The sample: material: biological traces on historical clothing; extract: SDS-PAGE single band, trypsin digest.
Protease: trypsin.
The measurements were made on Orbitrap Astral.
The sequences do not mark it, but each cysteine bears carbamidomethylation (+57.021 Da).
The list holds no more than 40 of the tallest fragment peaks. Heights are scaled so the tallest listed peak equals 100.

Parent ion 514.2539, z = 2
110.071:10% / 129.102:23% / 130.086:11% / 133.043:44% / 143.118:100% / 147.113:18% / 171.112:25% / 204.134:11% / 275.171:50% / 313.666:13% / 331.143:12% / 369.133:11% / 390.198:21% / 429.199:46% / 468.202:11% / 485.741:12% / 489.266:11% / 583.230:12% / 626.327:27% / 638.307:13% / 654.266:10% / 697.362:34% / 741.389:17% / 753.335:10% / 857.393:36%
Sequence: GICAHVDAGK
Confidence: 0.99
Formula: C42H70N14O14S
Error: +1.5 ppm
Backbone bonds with an ion: 9 of 9
Residues whose order the peaks leave open: none
Ion assignments: a2 = 143.12, y3 = 275.17, y8^2+ = 429.20, immonium C(cam) = 133.04, y8 = 857.39, y7 = 697.36, y6 = 626.33, b2 = 171.11, y1-H2O = 129.10, y4 = 390.20, y1 = 147.11, b6 = 638.31, y6^2+ = 313.67, b3 = 331.14, y9^2+ = 485.74, int. CAHV = 468.20, y1-NH3 = 130.09, y2 = 204.13, int. CAH = 369.13, y5 = 489.27, immonium H = 110.07, b7 = 753.34